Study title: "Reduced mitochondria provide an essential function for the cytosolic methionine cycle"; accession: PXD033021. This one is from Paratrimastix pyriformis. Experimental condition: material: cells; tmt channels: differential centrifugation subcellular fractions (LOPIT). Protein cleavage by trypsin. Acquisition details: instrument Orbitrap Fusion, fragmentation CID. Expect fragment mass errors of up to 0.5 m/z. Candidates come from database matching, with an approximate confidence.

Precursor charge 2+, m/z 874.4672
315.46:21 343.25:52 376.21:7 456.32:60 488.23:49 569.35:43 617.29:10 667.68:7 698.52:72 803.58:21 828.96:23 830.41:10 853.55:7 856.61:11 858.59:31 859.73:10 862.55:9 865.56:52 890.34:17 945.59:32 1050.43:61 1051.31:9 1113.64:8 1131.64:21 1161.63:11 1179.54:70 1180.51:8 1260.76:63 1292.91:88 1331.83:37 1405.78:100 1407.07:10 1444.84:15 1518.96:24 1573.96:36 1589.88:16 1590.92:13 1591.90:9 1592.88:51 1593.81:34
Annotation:
488.23 y(4)
617.29 y(5) +E
803.58 y(6) +W
890.34 y(7) +S
1050.43 y(8) +C[Carbamidomethyl]
1179.54 y(9) +E
1292.91 y(10) +L
1405.78 y(11) +L
343.25 b(1) +[TMT6plex]-L
456.32 b(2) +L
569.35 b(3) +L
698.52 b(4) +E
858.59 b(5) +C[Carbamidomethyl]
945.59 b(6) +S
1131.64 b(7) +W
1260.76 b(8) +E
1331.83 b(9) +A
1444.84 b(10) +L
1573.96 b(11) +E
1161.63 y(9)-H2O
1113.64 b(7)-H2O
315.46 a(1)
830.41 a(5)
865.56 precursor-H2O 2+
859.73 b(5) 13C
1051.31 y(8) 13C
1180.51 y(9) 13C
Peptide call: [TMT6plex]-LLLEC[Carbamidomethyl]SWEALER (99%)
Modified residues: a TMT 6/10/11-plex tag on the N-terminus and carbamidomethylation on C5
Chemical formula: C75[13C]4H127N18[15N]O23S
Theoretical neutral mass: 1746.9177 Da
Mass error: +1.2 ppm
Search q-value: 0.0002
Protein match: Narbonolide/10-deoxymethynolide synthase PikA1 (PAPYR_8948, A0ABQ8U9J5)
Position in protein: 8010-8021
Residues the ladder does not order: none